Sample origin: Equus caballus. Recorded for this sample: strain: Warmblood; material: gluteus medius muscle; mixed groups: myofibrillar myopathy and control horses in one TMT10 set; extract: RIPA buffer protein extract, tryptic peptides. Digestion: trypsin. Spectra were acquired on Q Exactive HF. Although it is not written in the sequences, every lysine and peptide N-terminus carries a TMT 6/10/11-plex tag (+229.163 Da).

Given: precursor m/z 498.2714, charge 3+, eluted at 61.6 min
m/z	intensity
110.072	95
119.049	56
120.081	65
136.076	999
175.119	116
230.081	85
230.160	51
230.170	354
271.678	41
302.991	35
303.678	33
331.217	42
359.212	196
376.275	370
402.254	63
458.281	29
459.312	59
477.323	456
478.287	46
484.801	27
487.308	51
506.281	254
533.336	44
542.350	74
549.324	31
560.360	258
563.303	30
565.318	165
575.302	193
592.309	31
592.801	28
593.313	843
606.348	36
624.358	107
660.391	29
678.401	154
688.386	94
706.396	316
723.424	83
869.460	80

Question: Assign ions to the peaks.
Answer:
  376.275 y1
  477.323 y2
  624.358 y3
  359.212 b1
  506.281 b2
  593.313 b3
  706.396 b4
  869.460 b5
  459.312 y2-H2O
  230.160 y2-H2O^2
  560.360 y3-CH4SO
  606.348 y3-H2O
  303.678 y3-H2O^2
  723.424 y4-CH4SO
  575.302 b3-H2O
  688.386 b4-H2O
  331.217 a1
  478.287 a2
  565.318 a3
  678.401 a4
  120.081 immonium F
  136.076 immonium Y
  230.170 intact tag

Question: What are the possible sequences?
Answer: {"EFSIYM[+15.9949]TK": 0.99}

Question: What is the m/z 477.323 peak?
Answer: m/z 477.323 corresponds to y2, i.e. the last 2 residues (TK), charge 1+.